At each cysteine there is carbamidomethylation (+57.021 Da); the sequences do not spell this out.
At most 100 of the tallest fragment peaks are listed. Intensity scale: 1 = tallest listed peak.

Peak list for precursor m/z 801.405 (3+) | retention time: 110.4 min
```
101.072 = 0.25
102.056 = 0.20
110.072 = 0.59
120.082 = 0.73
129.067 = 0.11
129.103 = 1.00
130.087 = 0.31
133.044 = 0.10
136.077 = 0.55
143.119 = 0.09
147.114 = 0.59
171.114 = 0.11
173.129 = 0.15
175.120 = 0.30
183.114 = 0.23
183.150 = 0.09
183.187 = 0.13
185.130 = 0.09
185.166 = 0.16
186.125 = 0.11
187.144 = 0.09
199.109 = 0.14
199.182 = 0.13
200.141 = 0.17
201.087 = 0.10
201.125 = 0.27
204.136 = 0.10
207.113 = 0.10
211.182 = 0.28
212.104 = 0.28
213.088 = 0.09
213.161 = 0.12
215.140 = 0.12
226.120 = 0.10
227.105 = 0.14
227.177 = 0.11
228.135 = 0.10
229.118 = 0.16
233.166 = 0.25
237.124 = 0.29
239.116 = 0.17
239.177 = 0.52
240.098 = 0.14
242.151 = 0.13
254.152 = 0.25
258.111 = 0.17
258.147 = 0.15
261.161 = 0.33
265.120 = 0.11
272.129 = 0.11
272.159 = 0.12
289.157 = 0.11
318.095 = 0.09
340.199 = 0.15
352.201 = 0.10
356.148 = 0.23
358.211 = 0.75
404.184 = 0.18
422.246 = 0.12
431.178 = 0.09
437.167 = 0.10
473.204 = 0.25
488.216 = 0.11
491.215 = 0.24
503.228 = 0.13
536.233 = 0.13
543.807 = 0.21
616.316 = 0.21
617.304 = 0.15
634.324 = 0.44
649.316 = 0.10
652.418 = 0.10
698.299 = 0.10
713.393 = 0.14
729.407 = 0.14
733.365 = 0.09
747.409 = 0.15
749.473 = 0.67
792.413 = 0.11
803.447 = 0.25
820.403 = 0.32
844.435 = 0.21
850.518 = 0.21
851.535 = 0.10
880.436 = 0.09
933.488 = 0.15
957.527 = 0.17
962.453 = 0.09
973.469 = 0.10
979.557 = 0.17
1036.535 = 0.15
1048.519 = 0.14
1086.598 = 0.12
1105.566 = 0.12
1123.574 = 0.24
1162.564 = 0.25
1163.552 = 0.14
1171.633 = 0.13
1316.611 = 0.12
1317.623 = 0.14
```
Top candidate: TYTHLIDELDDPNKLPDFQK (very high)
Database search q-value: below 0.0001
Neutral mass: 2401.193 Da
Order taken from the database: T1-Y2, T3-H4, L9-D11, P12-K14, P16-D17, F18-Q19
Fragment assignments:
m/z 101.072: Imm-Q
m/z 102.056: Imm-E
m/z 110.072: Imm-H
m/z 120.082: Imm-F
m/z 129.103: y1-18
m/z 130.087: y1-17
m/z 136.077: Imm-Y
m/z 147.114: y1
m/z 237.124: a2
m/z 258.147: y2-17
m/z 265.120: b2
m/z 340.199: internal-PNK
m/z 352.201: internal-THL
m/z 422.246: y3
m/z 488.216: internal-PDFQ
m/z 503.228: b4
m/z 543.807: y9^2+
m/z 616.316: b5
m/z 617.304: y5-17
m/z 634.324: y5
m/z 729.407: b6
m/z 747.409: y6
m/z 844.435: b7
m/z 973.469: b8
m/z 1086.598: y9
m/z 1316.611: b11
m/z 1317.623: b11 M+1

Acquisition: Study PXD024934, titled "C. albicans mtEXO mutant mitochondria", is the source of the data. The sample derives from Candida albicans. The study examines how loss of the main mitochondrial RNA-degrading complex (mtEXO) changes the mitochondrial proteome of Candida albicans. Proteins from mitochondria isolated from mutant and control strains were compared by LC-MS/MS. Conditions of this sample: material: isolated mitochondria; extract: FASP trypsin digest. Proteins were cut into peptides with trypsin. Which instrument and fragmentation? LTQ Orbitrap Elite and HCD.